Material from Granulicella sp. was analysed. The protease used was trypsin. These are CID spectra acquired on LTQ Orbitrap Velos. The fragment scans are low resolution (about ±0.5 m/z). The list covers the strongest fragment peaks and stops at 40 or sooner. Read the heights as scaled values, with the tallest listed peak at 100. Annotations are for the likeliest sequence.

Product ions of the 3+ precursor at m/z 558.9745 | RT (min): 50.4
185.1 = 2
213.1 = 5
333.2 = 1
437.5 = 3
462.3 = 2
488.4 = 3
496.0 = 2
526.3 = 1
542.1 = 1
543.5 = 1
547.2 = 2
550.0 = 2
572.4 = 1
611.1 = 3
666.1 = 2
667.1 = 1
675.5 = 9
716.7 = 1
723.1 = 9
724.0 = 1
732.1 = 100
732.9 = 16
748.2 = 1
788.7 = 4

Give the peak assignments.
185.1: a2, 213.1: b2, 462.3: y4, 488.4: y13³⁺, 547.2: y10²⁺, 611.1: y11²⁺, 675.5: y12²⁺, 723.1: y13-H2O²⁺, 732.1: y13²⁺, 788.7: y14²⁺

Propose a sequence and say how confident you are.
VIIEKPFGTDLESAR
Match confidence: firm